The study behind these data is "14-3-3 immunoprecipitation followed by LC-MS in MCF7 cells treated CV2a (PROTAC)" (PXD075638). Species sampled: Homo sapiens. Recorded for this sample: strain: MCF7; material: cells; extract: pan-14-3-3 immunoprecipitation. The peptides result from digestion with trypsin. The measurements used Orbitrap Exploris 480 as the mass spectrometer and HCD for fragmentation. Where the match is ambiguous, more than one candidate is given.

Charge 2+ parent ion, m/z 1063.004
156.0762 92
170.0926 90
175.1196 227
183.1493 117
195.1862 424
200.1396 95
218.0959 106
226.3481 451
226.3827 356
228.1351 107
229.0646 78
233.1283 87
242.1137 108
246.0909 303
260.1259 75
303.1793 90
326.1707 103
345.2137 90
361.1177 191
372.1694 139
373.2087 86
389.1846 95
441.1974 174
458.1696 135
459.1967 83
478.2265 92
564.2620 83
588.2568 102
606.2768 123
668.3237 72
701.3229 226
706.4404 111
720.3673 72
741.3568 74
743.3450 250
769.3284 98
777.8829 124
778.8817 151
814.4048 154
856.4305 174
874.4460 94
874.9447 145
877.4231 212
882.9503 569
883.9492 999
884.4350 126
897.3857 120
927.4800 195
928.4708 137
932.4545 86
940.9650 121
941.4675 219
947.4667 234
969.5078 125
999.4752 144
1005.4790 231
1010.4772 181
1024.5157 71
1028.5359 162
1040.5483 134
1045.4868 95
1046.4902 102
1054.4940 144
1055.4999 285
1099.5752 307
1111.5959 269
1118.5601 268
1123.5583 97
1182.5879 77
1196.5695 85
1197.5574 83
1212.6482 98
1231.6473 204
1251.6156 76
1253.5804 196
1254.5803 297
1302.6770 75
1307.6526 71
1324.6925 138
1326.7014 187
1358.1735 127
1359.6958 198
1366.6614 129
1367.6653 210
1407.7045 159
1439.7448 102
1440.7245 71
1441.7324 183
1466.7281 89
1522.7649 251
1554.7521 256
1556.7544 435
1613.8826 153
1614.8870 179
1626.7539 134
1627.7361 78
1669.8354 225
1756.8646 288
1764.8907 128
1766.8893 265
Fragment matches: 175.1196 [y1] | 478.2265 [y4] | 606.2768 [y5] | 743.3450 [y6] | 856.4305 [y7] | 969.5078 [y8] | 1040.5483 [y9] | 1111.5959 [y10] | 1324.6925 [y12] | 720.3673 [y13^2+] | 1554.7521 [y14] | 777.8829 [y14^2+] | 1764.8907 [y16] | 882.9503 [y16^2+] | 246.0909 [b2] | 361.1177 [b3] | 458.1696 [b4] | 874.4460 [y16-17^2+] | 229.0646 [b2-17] | 218.0959 [a2] | 1054.4940 [p-17^2+] | 326.1707 [DPL internal] | 441.1974 [DPLN(deam) internal] | 874.9447 [y16-17^2+ iso1]
Best match: NMDPLN(deam)DNVAALLHQSTDR
Chance of being right: 98%
Mods: deamidation on N6 | Molecular formula: C87H141N27O33S | Backbone bonds with an ion: 14 of 18 | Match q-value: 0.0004 | Source protein: Myosin-14 (MYH14, Q7Z406) | Location: 614-632 | Protein's organism: Homo sapiens